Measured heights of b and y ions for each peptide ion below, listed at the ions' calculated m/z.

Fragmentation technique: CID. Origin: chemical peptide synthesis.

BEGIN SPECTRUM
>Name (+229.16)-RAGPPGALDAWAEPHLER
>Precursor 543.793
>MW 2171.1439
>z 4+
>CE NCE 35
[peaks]
- 175.119	30 [y1]
- 257.669	20 [b3++]
- 277.656	150 [y4++]
- 304.162	40 [y2]
- 326.182	549 [y5++]
- 346.510	10 [y8+++]
- 386.271	10 [b1]
- 390.704	10 [y6++]
- 408.532	20 [y10+++]
- 417.246	160 [y3]
- 418.751	60 [b7++]
- 426.222	110 [y7++]
- 457.308	10 [b2]
- 475.293	60 [b8++]
- 514.330	40 [b3]
- 519.262	40 [y8++]
- 521.263	20 [y14+++]
- 532.806	410 [b9++]
- 554.305	180 [y4]
- 554.780	80 [y9++]
- 568.325	619 [b10++]
- 572.622	20 [y16+++]
- 585.976	120 [b15+++]
- 596.301	20 [y17+++]
- 611.383	20 [b4]
- 612.294	20 [y10++]
- 623.670	30 [b16+++]
- 651.357	809 [y5]
- 661.364	819 [b11++]
- 666.685	110 [b17+++]
- 668.836	10 [y11++]
- 696.883	709 [b12++]
- 732.865	10 [y13++]
- 761.404	999 [b13++]
- 780.400	130 [y6]
- 781.392	70 [y14++]
- 851.437	140 [y7]
END SPECTRUM

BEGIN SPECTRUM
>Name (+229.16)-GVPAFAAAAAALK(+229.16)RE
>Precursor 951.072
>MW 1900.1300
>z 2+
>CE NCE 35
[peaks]
- 287.192	176 [b1]
- 304.162	11 [y2]
- 386.260	560 [b2]
- 483.313	33 [b3]
- 529.830	11 [y8++]
- 554.350	121 [b4]
- 565.348	33 [y9++]
- 600.867	66 [y10++]
- 661.419	55 [y3]
- 674.401	88 [y11++]
- 701.418	209 [b5]
- 709.919	33 [y12++]
- 758.446	670 [y13++]
- 772.456	241 [b6]
- 774.503	88 [y4]
- 799.495	198 [b13++]
- 807.980	121 [y14++]
- 843.493	176 [b7]
- 845.541	154 [y5]
- 877.546	867 [b14++]
- 914.530	187 [b8]
- 916.578	209 [y6]
- 985.567	110 [b9]
- 987.615	176 [y7]
- 1056.604	88 [b10]
- 1058.652	176 [y8]
- 1127.641	77 [b11]
- 1129.689	209 [y9]
- 1200.726	220 [y10]
- 1240.725	33 [b12]
- 1347.795	110 [y11]
- 1418.832	44 [y12]
- 1515.885	999 [y13]
- 1597.983	33 [b13]
- 1614.953	44 [y14]
END SPECTRUM

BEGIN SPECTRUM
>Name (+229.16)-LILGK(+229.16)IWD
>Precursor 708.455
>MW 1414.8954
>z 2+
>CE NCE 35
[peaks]
- 343.254	980 [b1]
- 395.737	38 [y4++]
- 424.247	57 [y5++]
- 433.208	75 [y3]
- 456.338	754 [b2]
- 480.789	94 [y6++]
- 492.355	829 [b5++]
- 537.331	75 [y7++]
- 548.897	245 [b6++]
- 569.422	603 [b3]
- 626.444	245 [b4]
- 641.936	226 [b7++]
- 790.466	132 [y4]
- 847.488	811 [y5]
- 960.572	942 [y6]
- 983.702	38 [b5]
- 1073.656	999 [y7]
END SPECTRUM

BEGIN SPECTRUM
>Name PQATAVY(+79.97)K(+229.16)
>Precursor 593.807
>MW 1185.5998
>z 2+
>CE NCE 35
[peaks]
- 226.119	380 [b2]
- 297.156	320 [b3]
- 376.276	220 [y1]
- 395.209	50 [y4++]
- 398.203	350 [b4]
- 445.733	40 [y5++]
- 469.241	240 [b5]
- 481.251	40 [y6++]
- 545.281	849 [y7++]
- 568.309	380 [b6]
- 619.305	779 [y2]
- 718.374	709 [y3]
- 789.411	999 [y4]
- 811.339	60 [b7]
- 890.459	549 [y5]
- 961.496	539 [y6]
END SPECTRUM

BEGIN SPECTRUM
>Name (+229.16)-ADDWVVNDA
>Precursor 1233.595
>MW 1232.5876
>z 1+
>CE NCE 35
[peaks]
- 416.234	130 [b2]
- 531.261	609 [b3]
- 717.341	400 [b4]
- 816.409	719 [b5]
- 915.477	569 [b6]
- 1029.520	270 [b7]
- 1144.547	999 [b8]
END SPECTRUM

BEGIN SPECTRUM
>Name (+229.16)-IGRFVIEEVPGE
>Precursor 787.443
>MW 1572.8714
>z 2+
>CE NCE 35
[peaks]
- 302.135	210 [y3]
- 343.254	30 [b1]
- 401.203	30 [y4]
- 458.303	20 [b6++]
- 522.824	100 [b7++]
- 530.246	50 [y5]
- 556.377	20 [b3]
- 587.809	879 [y10++]
- 616.320	20 [y11++]
- 636.879	999 [b9++]
- 659.288	20 [y6]
- 685.406	160 [b10++]
- 703.445	20 [b4]
- 713.916	120 [b11++]
- 772.372	10 [y7]
- 802.514	20 [b5]
- 915.598	50 [b6]
- 1018.509	10 [y9]
- 1044.640	50 [b7]
- 1173.683	150 [b8]
- 1174.610	130 [y10]
- 1231.632	40 [y11]
- 1272.751	470 [b9]
END SPECTRUM

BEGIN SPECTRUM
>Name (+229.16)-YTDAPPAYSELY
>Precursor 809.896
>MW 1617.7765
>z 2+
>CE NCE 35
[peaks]
- 295.165	104 [y2]
- 393.234	62 [b1]
- 494.281	21 [b2]
- 511.240	167 [y4]
- 609.308	62 [b3]
- 674.303	146 [y5]
- 680.345	999 [b4]
- 777.398	187 [b5]
- 842.393	21 [y7]
- 939.446	832 [y8]
- 945.488	333 [b7]
- 1010.483	42 [y9]
- 1108.551	520 [b8]
- 1195.583	83 [b9]
- 1226.558	62 [y11]
- 1324.626	250 [b10]
END SPECTRUM

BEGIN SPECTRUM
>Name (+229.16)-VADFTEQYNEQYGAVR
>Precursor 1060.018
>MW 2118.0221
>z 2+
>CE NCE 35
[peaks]
- 329.239	160 [b1]
- 345.224	30 [y3]
- 400.276	170 [b2]
- 402.246	110 [y4]
- 515.303	999 [b3]
- 550.262	10 [y9++]
- 565.309	100 [y5]
- 662.371	230 [b4]
- 693.368	230 [y6]
- 729.336	40 [y12++]
- 763.419	140 [b5]
- 802.871	10 [y13++]
- 822.410	90 [y7]
- 860.384	80 [y14++]
- 892.461	450 [b6]
- 936.453	230 [y8]
- 1020.520	709 [b7]
- 1099.517	280 [y9]
- 1183.583	250 [b8]
- 1227.575	280 [y10]
- 1297.626	210 [b9]
- 1356.618	200 [y11]
- 1426.669	260 [b10]
- 1457.666	210 [y12]
- 1554.727	50 [b11]
- 1604.734	869 [y13]
- 1717.791	50 [b12]
- 1719.761	170 [y14]
- 1774.812	20 [b13]
- 1790.798	320 [y15]
- 1944.918	120 [b15]
END SPECTRUM

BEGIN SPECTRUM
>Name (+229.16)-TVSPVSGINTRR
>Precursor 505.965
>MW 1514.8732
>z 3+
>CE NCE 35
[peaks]
- 175.119	280 [y1]
- 216.638	30 [y3++]
- 273.659	50 [y4++]
- 330.201	60 [y5++]
- 331.218	120 [b1]
- 358.712	140 [y6++]
- 402.228	190 [y7++]
- 430.286	170 [b2]
- 432.268	70 [y3]
- 451.762	50 [y8++]
- 517.318	749 [b3]
- 543.804	210 [y10++]
- 546.311	180 [y4]
- 593.337	250 [y11++]
- 614.371	50 [b4]
- 659.395	60 [y5]
- 671.388	999 [b11++]
- 713.440	290 [b5]
- 716.416	90 [y6]
- 800.472	120 [b6]
- 803.448	100 [y7]
- 857.493	190 [b7]
- 970.577	40 [b8]
- 1084.620	20 [b9]
- 1185.668	20 [y11]
END SPECTRUM